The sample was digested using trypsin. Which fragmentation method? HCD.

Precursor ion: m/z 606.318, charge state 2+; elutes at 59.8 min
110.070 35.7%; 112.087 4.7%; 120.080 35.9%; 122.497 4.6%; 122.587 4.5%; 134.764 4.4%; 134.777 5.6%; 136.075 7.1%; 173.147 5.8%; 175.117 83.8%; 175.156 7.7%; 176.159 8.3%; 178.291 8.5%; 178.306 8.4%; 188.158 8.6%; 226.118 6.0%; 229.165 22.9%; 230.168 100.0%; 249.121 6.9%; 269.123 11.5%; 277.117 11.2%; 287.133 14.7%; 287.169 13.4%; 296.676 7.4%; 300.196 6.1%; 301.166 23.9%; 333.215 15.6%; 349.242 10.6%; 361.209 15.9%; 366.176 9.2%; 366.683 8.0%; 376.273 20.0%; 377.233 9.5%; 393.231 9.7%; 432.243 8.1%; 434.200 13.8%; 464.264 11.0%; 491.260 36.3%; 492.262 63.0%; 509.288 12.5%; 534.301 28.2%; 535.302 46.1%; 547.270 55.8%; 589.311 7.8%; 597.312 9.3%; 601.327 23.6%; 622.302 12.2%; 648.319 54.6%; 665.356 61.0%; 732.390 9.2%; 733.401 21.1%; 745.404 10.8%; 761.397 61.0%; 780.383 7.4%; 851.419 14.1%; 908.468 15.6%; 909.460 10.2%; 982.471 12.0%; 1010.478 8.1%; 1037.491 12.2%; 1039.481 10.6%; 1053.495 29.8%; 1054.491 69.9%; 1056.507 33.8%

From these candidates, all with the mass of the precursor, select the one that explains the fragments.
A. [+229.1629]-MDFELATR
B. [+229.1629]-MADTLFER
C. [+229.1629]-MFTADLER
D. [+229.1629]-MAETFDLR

The peptide is [+229.1629]-MADTLFER (B).

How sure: 0.99
Annotated peaks: 175.117 (y_1 +R), 665.356 (y_5), 780.383 (y_6 +D), 851.419 (y_7 +A), 361.209 (b_1 +[+229.1629]-M), 432.243 (b_2 +A), 547.270 (b_3 +D), 648.319 (b_4 +T), 761.397 (b_5 +L), 908.468 (b_6 +F), 287.133 (y_2-NH3), 434.200 (y_3-NH3), 333.215 (a_1), 733.401 (a_5), 597.312 (prec-H2O++), 112.087 (imm(R-NH3)), 120.080 (imm(F)), 230.168 (tag ion)